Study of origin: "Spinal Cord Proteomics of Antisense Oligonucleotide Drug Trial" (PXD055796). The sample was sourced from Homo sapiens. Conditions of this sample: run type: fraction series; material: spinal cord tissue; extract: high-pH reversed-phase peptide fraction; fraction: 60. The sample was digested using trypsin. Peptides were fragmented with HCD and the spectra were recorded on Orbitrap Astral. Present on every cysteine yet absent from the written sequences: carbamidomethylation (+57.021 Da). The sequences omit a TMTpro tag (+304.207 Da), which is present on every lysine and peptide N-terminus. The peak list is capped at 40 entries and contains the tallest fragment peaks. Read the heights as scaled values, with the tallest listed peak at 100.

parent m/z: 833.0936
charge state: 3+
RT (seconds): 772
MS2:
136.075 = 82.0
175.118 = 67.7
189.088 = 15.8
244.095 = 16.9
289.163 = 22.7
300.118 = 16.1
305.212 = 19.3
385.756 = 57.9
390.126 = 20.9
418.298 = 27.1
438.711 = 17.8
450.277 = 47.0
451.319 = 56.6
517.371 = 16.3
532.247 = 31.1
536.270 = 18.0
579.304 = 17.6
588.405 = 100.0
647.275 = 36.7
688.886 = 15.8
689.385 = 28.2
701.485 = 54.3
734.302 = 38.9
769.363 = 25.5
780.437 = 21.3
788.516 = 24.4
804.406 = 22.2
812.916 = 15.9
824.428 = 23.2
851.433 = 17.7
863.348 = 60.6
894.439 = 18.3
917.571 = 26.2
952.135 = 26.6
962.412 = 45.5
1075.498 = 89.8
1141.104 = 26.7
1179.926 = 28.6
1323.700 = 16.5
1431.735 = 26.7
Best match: LVALSEYDQVLVESDNENR [confident]
Chemical formula: C101[13C]7H174N26[15N]2O39; Theoretical neutral mass: 2496.2669 Da; Mass error: -3.2 ppm; Bond coverage: 15 of 18; Observed mass: 2496.259 Da; Cleavage: one end was not made by the enzyme
Peak annotations: {"136.075": "imm. Y", "175.118": "y1+", "289.163": "y2+", "305.212": "intact tag", "418.298": "b1+", "517.371": "b2+", "532.247": "y4+", "588.405": "b3+", "647.275": "y5+", "701.485": "b4+", "734.302": "y6+", "788.516": "b5+", "863.348": "y7+", "917.571": "b6+", "962.412": "y8+", "1075.498": "y9+", "1323.700": "b9+"}